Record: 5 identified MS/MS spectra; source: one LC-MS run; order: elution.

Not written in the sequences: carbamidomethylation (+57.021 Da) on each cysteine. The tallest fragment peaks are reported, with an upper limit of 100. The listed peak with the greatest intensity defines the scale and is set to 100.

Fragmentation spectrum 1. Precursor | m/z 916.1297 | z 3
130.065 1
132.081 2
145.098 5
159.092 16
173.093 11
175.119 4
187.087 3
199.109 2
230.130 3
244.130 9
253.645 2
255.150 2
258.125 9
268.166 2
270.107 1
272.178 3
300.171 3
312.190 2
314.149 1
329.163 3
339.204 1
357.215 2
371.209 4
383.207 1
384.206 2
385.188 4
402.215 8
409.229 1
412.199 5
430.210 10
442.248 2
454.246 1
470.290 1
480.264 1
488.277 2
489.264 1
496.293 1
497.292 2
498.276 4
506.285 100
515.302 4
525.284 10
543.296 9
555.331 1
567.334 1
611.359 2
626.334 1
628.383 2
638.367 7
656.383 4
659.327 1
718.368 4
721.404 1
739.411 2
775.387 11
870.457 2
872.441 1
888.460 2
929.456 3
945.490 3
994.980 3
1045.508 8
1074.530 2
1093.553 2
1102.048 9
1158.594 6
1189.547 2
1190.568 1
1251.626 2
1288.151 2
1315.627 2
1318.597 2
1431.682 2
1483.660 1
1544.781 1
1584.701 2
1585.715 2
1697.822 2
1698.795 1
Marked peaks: y1 = 175.119 | y3 = 409.229 | y4 = 506.285 | y4++ = 253.645 | y6 = 718.368 | y7 = 775.387 | y9 = 945.490 | y10 = 1074.530 | y11 = 1189.547 | y12 = 1318.597 | y13 = 1431.682 | y14 = 1544.781 | y16++ = 872.441 | y17++ = 929.456 | y18++ = 994.980 | y19++ = 1045.508 | y20++ = 1102.048 | y21++ = 1158.594 | y22++ = 1251.626 | b2 = 173.093 | b3 = 244.130 | b4 = 430.210 | b5 = 543.296 | b6 = 656.383 | b8 = 888.460 | y4-H2O = 488.277 | y4-NH3 = 489.264 | b4-H2O = 412.199 | b5-H2O = 525.284 | b6-H2O = 638.367 | b7-H2O = 739.411 | b8-H2O = 870.457 | a2 = 145.098 | a4 = 402.215 | a5 = 515.302 | a6 = 628.383 | AW-CO internal = 230.130 | AW internal = 258.125 | LGP internal = 268.166 | GPD internal = 270.107 | WL-CO internal = 272.178 | WL internal = 300.171 | NAQ internal = 314.149 | AAW internal = 329.163 | AWL internal = 371.209 | AAWL internal = 442.248 | imm. W = 159.092
Likeliest peptide: TAAWLLTMNAQLLEDEGLGPDPPHR picked at isotope +1, 0.90
Measured neutral mass: 2745.367 Da (M+1 peak)

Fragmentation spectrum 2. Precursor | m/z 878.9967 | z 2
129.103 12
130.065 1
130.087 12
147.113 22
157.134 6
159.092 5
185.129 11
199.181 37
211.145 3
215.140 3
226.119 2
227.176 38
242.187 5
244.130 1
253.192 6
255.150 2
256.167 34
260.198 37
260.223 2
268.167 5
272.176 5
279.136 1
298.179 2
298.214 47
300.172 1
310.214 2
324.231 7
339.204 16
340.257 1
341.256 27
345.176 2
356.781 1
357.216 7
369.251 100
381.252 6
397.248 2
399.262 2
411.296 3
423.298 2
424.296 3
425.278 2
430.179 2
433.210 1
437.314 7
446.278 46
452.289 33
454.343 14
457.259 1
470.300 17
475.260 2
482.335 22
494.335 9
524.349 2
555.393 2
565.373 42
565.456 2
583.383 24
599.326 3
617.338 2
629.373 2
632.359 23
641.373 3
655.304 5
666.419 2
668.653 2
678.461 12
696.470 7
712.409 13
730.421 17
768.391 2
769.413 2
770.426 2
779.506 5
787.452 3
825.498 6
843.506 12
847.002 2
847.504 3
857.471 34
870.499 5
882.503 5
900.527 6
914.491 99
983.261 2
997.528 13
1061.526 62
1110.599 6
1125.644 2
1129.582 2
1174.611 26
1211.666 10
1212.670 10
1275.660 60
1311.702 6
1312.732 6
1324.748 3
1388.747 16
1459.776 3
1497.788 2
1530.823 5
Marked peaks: y1 = 147.113 | y2 = 260.198 | y3 = 446.278 | y4 = 632.359 | y6 = 857.471 | y7 = 914.491 | y8 = 1061.526 | y9 = 1174.611 | y10 = 1275.660 | y11 = 1388.747 | y12 = 1459.776 | y13 = 1530.823 | b2 = 227.176 | b3 = 298.214 | b4 = 369.251 | b5 = 482.335 | b6 = 583.383 | b7 = 696.470 | b8 = 843.506 | b9 = 900.527 | b11 = 1125.644 | b13 = 1497.788 | y1-H2O = 129.103 | y1-NH3 = 130.087 | y2-H2O = 242.187 | y8-CH4SO = 997.528 | y10-CH4SO = 1211.666 | y11-CH4SO = 1324.748 | b6-H2O = 565.373 | b7-H2O = 678.461 | b8-CH4SO = 779.506 | b8-H2O = 825.498 | a2 = 199.181 | a4 = 341.256 | a5 = 454.343 | a6 = 555.393 | prec-CH4SO++ = 847.002 | IA-CO internal = 157.134 | IA internal = 185.129 | IT internal = 215.140 | PQ internal = 226.119 | IAA internal = 256.167 | WL-CO internal = 272.176 | WL internal = 300.172 | AAIT internal = 357.216 | AITL internal = 399.262 | M[Oxidation]GPQ internal = 430.179 | ITLM[Oxidation] internal = 475.260 | imm. W = 159.092 | prec-CH4SO++ iso1 = 847.504 | y10-CH4SO iso1 = 1212.670
Likeliest peptide: IIAAITLM[Oxidation]GPQWWLK, 0.99
Measured neutral mass: 1755.979 Da

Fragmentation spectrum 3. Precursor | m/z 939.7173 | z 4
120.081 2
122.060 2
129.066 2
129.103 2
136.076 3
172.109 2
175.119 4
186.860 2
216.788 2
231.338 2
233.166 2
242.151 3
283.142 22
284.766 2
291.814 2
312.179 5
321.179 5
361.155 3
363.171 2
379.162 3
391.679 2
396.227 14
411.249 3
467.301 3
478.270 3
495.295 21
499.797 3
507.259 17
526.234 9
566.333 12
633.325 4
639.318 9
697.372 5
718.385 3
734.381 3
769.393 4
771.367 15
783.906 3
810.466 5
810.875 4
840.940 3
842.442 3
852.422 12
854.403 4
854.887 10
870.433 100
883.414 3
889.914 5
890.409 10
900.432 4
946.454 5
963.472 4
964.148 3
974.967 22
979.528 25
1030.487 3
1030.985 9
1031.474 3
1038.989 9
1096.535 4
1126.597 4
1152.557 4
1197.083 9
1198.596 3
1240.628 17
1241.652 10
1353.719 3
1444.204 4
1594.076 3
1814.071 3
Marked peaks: y1 = 175.119 | y2 = 312.179 | y3 = 411.249 | y13++ = 810.875 | y14++ = 854.403 | y15++ = 889.914 | y16++ = 946.454 | y17++ = 974.967 | y18++ = 1038.989 | b6 = 771.367 | b7 = 870.433 | b10 = 1152.557 | b11++ = 633.325 | b13++ = 718.385 | b14++ = 783.906 | y18-NH3++ = 1030.487 | b7-H2O = 852.422 | a7 = 842.442 | QL internal = 242.151 | PGQ internal = 283.142 | PGQL internal = 396.227 | PGQLV internal = 495.295 | PGQLVA internal = 566.333 | imm. Y = 136.076 | y15++ iso1 = 890.409
Likeliest peptide: EREDQLVPGQLVAMLQGIASGM[Oxidation]NYLSNHNYVHR, 0.90
Measured neutral mass: 3754.840 Da

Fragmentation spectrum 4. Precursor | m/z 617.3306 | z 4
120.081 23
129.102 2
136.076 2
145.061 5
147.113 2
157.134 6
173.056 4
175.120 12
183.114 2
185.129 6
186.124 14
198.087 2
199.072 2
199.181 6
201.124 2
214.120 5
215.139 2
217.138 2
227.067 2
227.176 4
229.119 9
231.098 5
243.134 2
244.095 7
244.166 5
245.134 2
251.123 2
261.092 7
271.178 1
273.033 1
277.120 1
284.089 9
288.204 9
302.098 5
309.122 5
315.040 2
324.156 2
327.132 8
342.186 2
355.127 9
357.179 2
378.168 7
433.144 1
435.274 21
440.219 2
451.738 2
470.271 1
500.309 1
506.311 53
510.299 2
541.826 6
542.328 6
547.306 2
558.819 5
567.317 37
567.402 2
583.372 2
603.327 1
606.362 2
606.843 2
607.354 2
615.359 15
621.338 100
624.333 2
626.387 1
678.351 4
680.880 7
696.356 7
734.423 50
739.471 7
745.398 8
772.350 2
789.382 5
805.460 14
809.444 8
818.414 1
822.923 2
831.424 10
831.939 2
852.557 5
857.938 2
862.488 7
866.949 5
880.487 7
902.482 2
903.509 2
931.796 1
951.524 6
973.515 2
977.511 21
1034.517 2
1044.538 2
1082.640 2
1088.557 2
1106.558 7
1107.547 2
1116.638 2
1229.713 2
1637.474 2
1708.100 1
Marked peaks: y1 = 175.120 | y2 = 288.204 | y3 = 435.274 | y4 = 506.311 | y5 = 621.338 | y6 = 734.423 | y7 = 805.460 | y8 = 862.488 | y9 = 977.511 | y10 = 1106.558 | b5 = 626.387 | b6 = 739.471 | b7 = 852.557 | b9 = 1082.640 | b9++ = 541.826 | b10 = 1229.713 | b10++ = 615.359 | b11++ = 680.880 | b12++ = 745.398 | b14++ = 831.424 | b15++ = 866.949 | y2-NH3 = 271.178 | y5-H2O = 603.327 | y18-NH3++ = 1034.517 | b10-H2O++ = 606.362 | b10-NH3++ = 606.843 | b14-NH3++ = 822.923 | b15-H2O++ = 857.938 | N[Deamidated]G-CO internal = 145.061 | AL-CO internal = 157.134 | N[Deamidated]G internal = 173.056 | AL internal = 185.129 | II-CO internal = 199.181 | LD-CO internal = 201.124 | IT internal = 215.139 | IM-CO internal = 217.138 | II internal = 227.176 | LD internal = 229.119 | TE internal = 231.098 | N[Deamidated]GA internal = 244.095 | IM internal = 245.134 | ME internal = 261.092 | EF internal = 277.120 | EN[Deamidated]G-H2O internal = 284.089 | EN[Deamidated]G internal = 302.098 | PIM internal = 342.186 | N[Deamidated]GAL internal = 357.179 | TEF internal = 378.168 | MEN[Deamidated]G internal = 433.144 | imm. F = 120.081 | b9++ iso1 = 542.328
Likeliest peptide: RKPIMIITEFMEN[Deamidated]GALDAFLR, 0.99
Measured neutral mass: 2465.293 Da

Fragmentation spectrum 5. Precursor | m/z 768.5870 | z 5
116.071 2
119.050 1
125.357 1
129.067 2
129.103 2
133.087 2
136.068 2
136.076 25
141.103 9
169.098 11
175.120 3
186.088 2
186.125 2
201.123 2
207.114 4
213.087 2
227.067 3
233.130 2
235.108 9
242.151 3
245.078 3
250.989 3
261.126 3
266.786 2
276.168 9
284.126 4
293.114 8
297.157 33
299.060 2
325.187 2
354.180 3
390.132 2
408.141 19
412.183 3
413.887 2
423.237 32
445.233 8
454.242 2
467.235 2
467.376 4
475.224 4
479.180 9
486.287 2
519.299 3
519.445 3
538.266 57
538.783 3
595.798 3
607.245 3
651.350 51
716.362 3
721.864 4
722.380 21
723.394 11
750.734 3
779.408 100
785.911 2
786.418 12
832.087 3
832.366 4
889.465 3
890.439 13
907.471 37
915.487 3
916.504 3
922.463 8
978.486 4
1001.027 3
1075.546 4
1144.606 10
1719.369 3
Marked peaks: y1 = 175.120 | y2 = 276.168 | y3 = 423.237 | y4 = 538.266 | y5 = 651.350 | y6 = 722.380 | y7 = 779.408 | y8 = 907.471 | y8++ = 454.242 | y9 = 978.486 | y10 = 1075.546 | y11++ = 595.798 | b12++ = 721.864 | b13++ = 785.911 | b20+++ = 786.418 | y4-NH3++ = 261.126 | y8-H2O = 889.465 | y8-NH3 = 890.439 | y8-H2O++ = 445.233 | GA internal = 129.067 | PA-CO internal = 141.103 | PA internal = 169.098 | QG internal = 186.088 | AY-CO internal = 207.114 | DP internal = 213.087 | ED-H2O internal = 227.067 | AY internal = 235.108 | LQ internal = 242.151 | ED internal = 245.078 | DPA internal = 284.126 | YE internal = 293.114 | PAQ internal = 297.157 | PAQG internal = 354.180 | YED-H2O internal = 390.132 | YED internal = 408.141 | DPAQ internal = 412.183 | PYVD internal = 475.224 | AYED internal = 479.180 | PYVDLQ internal = 716.362 | imm. Y = 136.076
Likeliest peptide: ATDVDREDKLWLKPYVDLQAYEDPAQGALDFTR, 0.90
Measured neutral mass: 3837.899 Da

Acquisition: Organism(s): Homo sapiens. Enzyme: trypsin. The method of fragmentation was HCD.